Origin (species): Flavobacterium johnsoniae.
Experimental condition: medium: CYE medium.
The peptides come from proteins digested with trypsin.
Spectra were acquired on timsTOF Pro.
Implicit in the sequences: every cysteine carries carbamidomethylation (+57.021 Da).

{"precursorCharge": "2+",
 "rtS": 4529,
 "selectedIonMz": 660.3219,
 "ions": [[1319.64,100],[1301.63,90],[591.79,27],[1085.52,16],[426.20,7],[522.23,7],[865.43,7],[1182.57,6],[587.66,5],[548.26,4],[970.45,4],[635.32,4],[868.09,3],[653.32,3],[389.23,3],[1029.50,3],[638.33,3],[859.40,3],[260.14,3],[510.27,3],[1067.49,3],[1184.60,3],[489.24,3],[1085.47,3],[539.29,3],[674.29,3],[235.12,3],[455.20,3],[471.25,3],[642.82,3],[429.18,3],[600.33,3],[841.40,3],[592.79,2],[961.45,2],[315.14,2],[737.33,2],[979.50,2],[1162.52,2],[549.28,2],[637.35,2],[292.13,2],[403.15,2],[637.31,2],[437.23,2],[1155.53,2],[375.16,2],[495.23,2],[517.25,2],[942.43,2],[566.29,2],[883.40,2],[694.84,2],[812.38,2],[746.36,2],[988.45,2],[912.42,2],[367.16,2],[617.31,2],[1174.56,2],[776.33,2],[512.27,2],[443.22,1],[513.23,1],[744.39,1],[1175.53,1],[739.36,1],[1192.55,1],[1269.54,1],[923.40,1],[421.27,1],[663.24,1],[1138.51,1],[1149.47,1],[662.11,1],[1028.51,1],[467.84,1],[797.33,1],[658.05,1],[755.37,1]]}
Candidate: HPGYGFLSENAK, probability 0.99
Mods: none
Calculated mass: 1318.6306 Da
Error: -1.0 ppm
Intensity explained: 20%
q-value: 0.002
Order taken from the database: G5-L7, N10-K12
Ions assigned: y11^2 = 591.79, y10 = 1085.52, y8 = 865.43, y11 = 1182.57, y5 = 548.26, b9-H2O = 970.45, b8 = 859.40, b10-NH3 = 1085.47, b2 = 235.12, b4 = 455.20, b8-H2O = 841.40, b3 = 292.13, b11-H2O = 1155.53, b9 = 988.45, y4-H2O = 443.22, y9 = 1028.51